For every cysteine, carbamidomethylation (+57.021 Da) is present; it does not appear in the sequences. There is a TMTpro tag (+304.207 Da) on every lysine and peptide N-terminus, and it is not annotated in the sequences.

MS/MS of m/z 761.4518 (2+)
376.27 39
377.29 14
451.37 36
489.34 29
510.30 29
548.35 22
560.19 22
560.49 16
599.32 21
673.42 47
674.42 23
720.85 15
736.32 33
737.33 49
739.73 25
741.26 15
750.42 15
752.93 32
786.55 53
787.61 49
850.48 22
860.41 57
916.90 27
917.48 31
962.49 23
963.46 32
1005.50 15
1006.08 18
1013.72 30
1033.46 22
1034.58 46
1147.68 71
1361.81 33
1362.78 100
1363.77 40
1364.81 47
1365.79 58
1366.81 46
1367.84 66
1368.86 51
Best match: ALALLPEYTAR - 0.99
Error: +0.2 ppm; Intensity explained: 26%; Bond coverage: 6 of 10; Measured neutral mass: 1520.889 Da; Order not shown by the fragments: P6-E7, Y8-R11
Labelled peaks:
- b_1, 376.27
- b_1 M+1, 377.29
- b_2, 489.34
- y_4, 510.30
- b_3, 560.19
- b_4, 673.42
- b_4 M+1, 674.42
- y_6, 736.32
- parent-H2O^2, 752.93
- b_5, 786.55
- y_8, 962.49
- y_9, 1033.46

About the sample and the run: The sample is from Streptomyces formicae. Experimental condition: material: whole-cell biomass; medium: SFM agar; time: 5 days growth. Enzyme used for proteolysis: trypsin. The instrument in this experiment was Orbitrap Eclipse; ions were fragmented by CID. The fragment scans are low resolution (about ±0.5 m/z).